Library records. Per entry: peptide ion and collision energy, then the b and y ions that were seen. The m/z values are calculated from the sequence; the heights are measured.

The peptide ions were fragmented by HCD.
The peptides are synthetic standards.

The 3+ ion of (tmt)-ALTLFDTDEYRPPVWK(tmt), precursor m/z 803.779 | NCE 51
301.21	100 <b1>
331.22	1 <y3^2>
376.28	40 <y1>
379.74	1 <y4^2>
414.29	56 <b2>
428.27	1 <y5^2>
515.34	60 <b3>
562.36	45 <y2>
628.42	27 <b4>
661.42	9 <y3>
758.48	19 <y4>
760.41	1 <y10^2>
775.49	5 <b5>
855.53	13 <y5>
890.52	10 <b6>
1106.59	3 <b8>
1235.64	1 <b9>

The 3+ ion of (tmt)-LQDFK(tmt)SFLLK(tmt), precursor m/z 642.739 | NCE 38
343.25	63 <b1>
376.28	51 <y1>
471.31	14 <b2>
489.36	31 <y2>
545.84	19 <b5^2>
586.34	85 <b3>
589.35	11 <b6^2>
597.40	7 <y6^2>
602.44	21 <y3>
662.89	25 <b7^2>
670.94	100 <y7^2>
719.43	31 <b8^2>
728.45	12 <y8^2>
733.41	5 <b4>
749.51	12 <y4>
775.97	22 <b9^2>
792.48	38 <y9^2>
836.54	21 <y5>

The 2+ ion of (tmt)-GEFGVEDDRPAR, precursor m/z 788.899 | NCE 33
175.12	32 <y1>
287.19	9 <b1>
343.21	75 <y3>
416.23	45 <b2>
499.31	93 <y4>
563.30	9 <b3>
614.34	52 <y5>
617.80	25 <b9^2>
620.32	9 <b4>
701.84	36 <b11^2>
719.39	25 <b5>
729.36	9 <y6>
848.44	11 <b6>
963.46	100 <b7>
1078.49	95 <b8>

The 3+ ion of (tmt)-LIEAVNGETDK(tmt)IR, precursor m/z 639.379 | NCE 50
175.12	61 <y1>
288.20	8 <y2>
323.23	12 <y3^2>
343.25	90 <b1>
380.75	1 <y4^2>
431.27	3 <y5^2>
456.34	50 <b2>
524.30	1 <y7^2>
581.32	1 <y8^2>
585.38	100 <b3>
645.46	19 <y3>
656.42	49 <b4>
755.49	8 <b5>
760.49	2 <y4>
861.54	6 <y5>
869.53	3 <b6>
926.55	2 <b7>
1047.60	6 <y7>
1161.64	5 <y8>
1260.71	2 <y9>
1271.67	2 <b10>
1331.75	2 <y10>

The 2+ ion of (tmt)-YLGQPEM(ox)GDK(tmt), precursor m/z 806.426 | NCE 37
376.28	100 <y1>
393.23	78 <b1>
461.23	4 <y6^2>
491.30	7 <y2>
506.32	43 <b2>
548.32	24 <y3>
563.34	37 <b3>
691.40	81 <b4>
695.36	3 <y4>
917.49	16 <b6>
921.45	15 <y6>
1106.53	4 <y8>
1219.62	2 <y9>
1236.58	4 <b9>

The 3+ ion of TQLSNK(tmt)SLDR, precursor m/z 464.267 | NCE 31
175.12	11 <y1>
202.12	2 <y3^2>
230.11	25 <b2>
290.15	1 <y2>
343.20	2 <b3>
403.23	2 <y3>
424.26	4 <y5^2>
481.29	10 <y6^2>
490.26	8 <y4>
524.80	55 <y7^2>
581.34	100 <y8^2>
645.37	5 <y9^2>
988.56	2 <b7>

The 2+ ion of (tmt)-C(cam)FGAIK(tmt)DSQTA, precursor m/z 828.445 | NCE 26
390.20	11 <b1>
537.27	5 <b2>
568.34	10 <b6^2>
594.29	2 <b3>
625.85	100 <b7^2>
633.85	2 <y10^2>
665.33	5 <b4>
669.37	7 <b8^2>
733.40	32 <b9^2>
778.41	5 <b5>
783.92	30 <b10^2>
878.48	9 <y6>
991.56	2 <y7>
1062.60	2 <y8>
1119.62	5 <y9>
1266.69	5 <y10>

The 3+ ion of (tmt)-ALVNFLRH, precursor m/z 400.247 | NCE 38
156.08	21 <y1>
286.67	2 <y4^2>
301.21	81 <b1>
312.18	12 <y2>
414.29	100 <b2>
425.26	17 <y3>
513.36	18 <b3>
572.33	9 <y4>
627.40	9 <b4>
686.37	8 <y5>

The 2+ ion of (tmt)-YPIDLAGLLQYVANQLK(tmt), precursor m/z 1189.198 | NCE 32
376.28	100 <y1>
393.23	82 <b1>
489.36	32 <y2>
603.37	15 <b3>
617.42	12 <y3>
718.40	78 <b4>
731.46	25 <y4>
802.50	36 <y5>
831.48	18 <b5>
901.57	22 <y6>
902.52	28 <b6>
959.54	28 <b7>
993.09	6 <y16^2>
1064.63	29 <y7>
1072.62	36 <b8>
1185.71	22 <b9>
1192.69	27 <y8>
1305.77	32 <y9>
1313.77	14 <b10>
1418.86	8 <y10>
1475.88	24 <y11>
1476.83	19 <b11>
1546.92	15 <y12>
1575.90	10 <b12>
1660.00	25 <y13>
1775.03	10 <y14>
1985.16	21 <y16>

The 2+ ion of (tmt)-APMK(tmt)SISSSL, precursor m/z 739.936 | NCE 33
219.13	5 <y2>
301.21	100 <b1>
306.17	2 <y3>
393.20	1 <y4>
398.26	2 <b2>
487.30	23 <b5^2>
529.30	6 <b3>
543.84	51 <b6^2>
587.36	42 <b7^2>
589.84	22 <y9^2>
630.87	46 <b8^2>
674.39	51 <b9^2>
886.56	2 <b4>
950.57	5 <y7>
973.59	2 <b5>
1173.71	1 <b7>
1178.67	73 <y9>

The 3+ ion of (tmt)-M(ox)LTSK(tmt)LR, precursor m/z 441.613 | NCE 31
175.12	100 <y1>
288.20	4 <y2>
323.23	6 <y3^2>
366.75	57 <y4^2>
377.21	11 <b1>
417.27	20 <y5^2>
473.82	36 <y6^2>
490.29	9 <b2>
518.32	48 <b5^2>
574.86	32 <b6^2>

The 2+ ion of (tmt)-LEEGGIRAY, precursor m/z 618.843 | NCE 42
182.08	23 <y1>
253.12	10 <y2>
343.25	29 <b1>
409.22	8 <y3>
472.30	40 <b2>
492.79	22 <b7^2>
522.30	3 <y4>
528.31	3 <b8^2>
579.32	4 <y5>
601.34	28 <b3>
636.35	43 <y6>
658.36	26 <b4>
715.38	100 <b5>
765.39	24 <y7>
828.47	19 <b6>
894.43	19 <y8>

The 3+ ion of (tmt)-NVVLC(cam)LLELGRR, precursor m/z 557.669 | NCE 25
175.12	64 <y1>
251.17	91 <y4^2>
315.69	9 <y5^2>
344.21	7 <b1>
372.23	17 <y6^2>
388.24	22 <y3>
428.77	9 <y7^2>
443.28	16 <b2>
501.33	20 <y4>
508.79	7 <y8^2>
542.35	34 <b3>
565.33	4 <y9^2>
614.86	9 <y10^2>
630.37	27 <y5>
655.43	34 <b4>
664.40	14 <y11^2>
743.45	14 <y6>
748.94	100 <b11^2>
815.46	36 <b5>
928.55	38 <b6>
1041.63	6 <b7>
1170.68	22 <b8>